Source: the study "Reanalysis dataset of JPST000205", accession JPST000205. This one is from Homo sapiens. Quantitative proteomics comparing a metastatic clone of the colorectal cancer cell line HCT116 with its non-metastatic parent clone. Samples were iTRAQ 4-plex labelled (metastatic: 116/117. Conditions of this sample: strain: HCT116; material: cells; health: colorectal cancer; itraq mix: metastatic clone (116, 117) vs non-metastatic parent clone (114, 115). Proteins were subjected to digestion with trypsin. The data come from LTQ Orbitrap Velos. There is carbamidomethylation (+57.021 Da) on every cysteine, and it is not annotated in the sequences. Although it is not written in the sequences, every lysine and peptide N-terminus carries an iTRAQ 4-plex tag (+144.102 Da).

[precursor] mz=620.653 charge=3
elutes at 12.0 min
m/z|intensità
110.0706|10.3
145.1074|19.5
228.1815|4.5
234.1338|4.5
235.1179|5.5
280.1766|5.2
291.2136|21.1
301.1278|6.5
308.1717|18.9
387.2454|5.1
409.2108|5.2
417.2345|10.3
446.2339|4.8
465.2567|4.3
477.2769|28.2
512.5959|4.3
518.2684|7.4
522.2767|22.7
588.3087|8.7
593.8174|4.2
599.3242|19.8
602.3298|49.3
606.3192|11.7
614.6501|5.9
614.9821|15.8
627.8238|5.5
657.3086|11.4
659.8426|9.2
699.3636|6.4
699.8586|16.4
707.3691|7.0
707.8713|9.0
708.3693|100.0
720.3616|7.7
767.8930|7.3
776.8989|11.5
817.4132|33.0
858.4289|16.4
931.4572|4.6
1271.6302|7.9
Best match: YHPDKNPNEGEK, confident, 99%
Calculated monoisotopic mass: 1858.9539 Da
Share of listed intensity explained: 88%
Backbone bonds with an ion: 10 of 11
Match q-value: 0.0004
Protein: DnaJ homolog subfamily A member 1 (DNAJA1, P31689)
Location: 33-44
Organism: Homo sapiens
Order not fixed by the main ion series: G10-E11
Labelled peaks: imm. H 110.0706, whole tag 145.1074, internal-HP 235.1179, a1 280.1766, y1 291.2136, b1 308.1717, internal-KN 387.2454, y6++ 409.2108, a2 417.2345, b5++ 465.2567, y3 477.2769, y11+++ 518.2684, b6++ 522.2767, y4-H2O 588.3087, y8-NH3++ 593.8174, internal-PDKN 599.3242, y8++ 602.3298, y4 606.3192, precursor-H2O+++ 614.6501, precursor-NH3+++ 614.9821, b8++ 627.8238, b4 657.3086, y9++ 659.8426, y10-H2O++ 699.3636, y10-NH3++ 699.8586, y10++ 708.3693, y5 720.3616, y11-H2O++ 767.8930, y11++ 776.8989, y6 817.4132, y7 931.4572